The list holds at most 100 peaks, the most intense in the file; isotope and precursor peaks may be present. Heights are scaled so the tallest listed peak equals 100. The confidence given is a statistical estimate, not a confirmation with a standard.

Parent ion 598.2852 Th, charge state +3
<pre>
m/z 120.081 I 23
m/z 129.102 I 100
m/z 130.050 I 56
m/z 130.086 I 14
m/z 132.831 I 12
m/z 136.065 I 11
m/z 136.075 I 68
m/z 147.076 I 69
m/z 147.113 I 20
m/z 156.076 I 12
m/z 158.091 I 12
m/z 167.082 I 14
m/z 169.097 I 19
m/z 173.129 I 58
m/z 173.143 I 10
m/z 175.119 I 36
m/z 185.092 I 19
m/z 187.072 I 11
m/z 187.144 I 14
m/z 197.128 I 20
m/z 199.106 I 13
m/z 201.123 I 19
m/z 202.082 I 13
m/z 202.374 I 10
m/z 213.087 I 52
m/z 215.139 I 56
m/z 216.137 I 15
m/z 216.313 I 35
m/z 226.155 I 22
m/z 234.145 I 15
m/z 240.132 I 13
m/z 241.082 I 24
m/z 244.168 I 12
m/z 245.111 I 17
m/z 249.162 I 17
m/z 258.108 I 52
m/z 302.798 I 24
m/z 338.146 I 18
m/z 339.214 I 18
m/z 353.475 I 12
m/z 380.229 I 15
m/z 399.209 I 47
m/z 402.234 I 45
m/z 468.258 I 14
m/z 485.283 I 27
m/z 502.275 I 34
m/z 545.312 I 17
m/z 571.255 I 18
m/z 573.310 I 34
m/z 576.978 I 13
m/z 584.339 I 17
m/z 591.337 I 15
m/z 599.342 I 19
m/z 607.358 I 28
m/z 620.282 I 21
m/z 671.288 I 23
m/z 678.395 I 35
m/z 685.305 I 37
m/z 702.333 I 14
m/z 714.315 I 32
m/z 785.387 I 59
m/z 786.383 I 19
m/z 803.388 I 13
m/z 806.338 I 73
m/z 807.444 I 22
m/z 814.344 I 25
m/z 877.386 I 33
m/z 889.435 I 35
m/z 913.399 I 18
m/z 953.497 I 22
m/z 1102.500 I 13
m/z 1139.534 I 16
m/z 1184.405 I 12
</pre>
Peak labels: 147.11 is y1 +K, 234.15 is y2 +S, 402.23 is y4 +PA, 702.33 is y7 +GDQ, 803.39 is y8 +T, 620.28 is b5, 806.34 is b7 +AD, 877.39 is b8 +A, 129.10 is y1-H2O, 130.09 is y1-NH3, 216.14 is y2-H2O, 685.31 is y7-NH3, 785.39 is y8-H2O, 258.11 is ADA internal, 136.08 is immonium Y
Putative peptide: RYNADADALTGDQPASK
Estimated confidence: 99%
Elemental formula: C74H117N23O29; Monoisotopic mass: 1791.8388 Da; Intensity explained: 30%; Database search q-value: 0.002; Order taken from the database: R1-D5, A6-D7, G11-Q13, P14-A15

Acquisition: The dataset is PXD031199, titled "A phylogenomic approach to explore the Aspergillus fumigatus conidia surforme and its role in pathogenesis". The digest was prepared with trypsin. The data come from Q Exactive HF.